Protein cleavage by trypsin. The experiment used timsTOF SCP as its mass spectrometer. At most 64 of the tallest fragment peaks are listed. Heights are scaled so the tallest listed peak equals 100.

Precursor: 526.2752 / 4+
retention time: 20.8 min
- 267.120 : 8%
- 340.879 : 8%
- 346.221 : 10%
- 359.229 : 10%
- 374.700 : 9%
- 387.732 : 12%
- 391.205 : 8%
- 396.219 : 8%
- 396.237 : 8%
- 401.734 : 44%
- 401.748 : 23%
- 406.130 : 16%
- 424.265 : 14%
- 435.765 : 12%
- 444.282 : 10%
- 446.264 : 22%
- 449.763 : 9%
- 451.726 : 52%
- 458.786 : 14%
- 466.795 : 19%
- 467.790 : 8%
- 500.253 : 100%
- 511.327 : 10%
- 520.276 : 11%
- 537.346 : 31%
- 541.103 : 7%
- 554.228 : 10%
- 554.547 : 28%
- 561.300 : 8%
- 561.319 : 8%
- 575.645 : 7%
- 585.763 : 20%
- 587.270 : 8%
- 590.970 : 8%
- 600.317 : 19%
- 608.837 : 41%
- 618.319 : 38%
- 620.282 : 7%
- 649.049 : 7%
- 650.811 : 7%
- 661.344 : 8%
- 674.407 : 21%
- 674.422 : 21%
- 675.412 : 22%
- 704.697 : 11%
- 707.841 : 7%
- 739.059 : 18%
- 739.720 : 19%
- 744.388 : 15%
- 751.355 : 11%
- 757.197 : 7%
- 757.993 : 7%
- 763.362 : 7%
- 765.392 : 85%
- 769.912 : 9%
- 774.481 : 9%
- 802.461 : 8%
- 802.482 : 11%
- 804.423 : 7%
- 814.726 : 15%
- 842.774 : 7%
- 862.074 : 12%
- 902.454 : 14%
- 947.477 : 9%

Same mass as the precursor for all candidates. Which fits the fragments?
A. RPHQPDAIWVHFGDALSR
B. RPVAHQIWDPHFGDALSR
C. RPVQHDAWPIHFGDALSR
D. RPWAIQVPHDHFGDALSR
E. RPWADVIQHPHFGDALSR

B; RPVAHQIWDPHFGDALSR. How many b and y ions match? 6 for A, 12 for B, 7 for C, 6 for D and 7 for E.

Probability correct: 99%
Interpreted peaks: 401.734 is b7++; 424.265 is b4+; 446.264 is y4+; 451.726 is y8++; 500.253 is y9++; 561.300 is y5+; 561.319 is b5+; 600.317 is y6-H2O+; 618.319 is y6+; 650.811 is y11++; 765.392 is y7+; 802.461 is b7+; 902.454 is y8+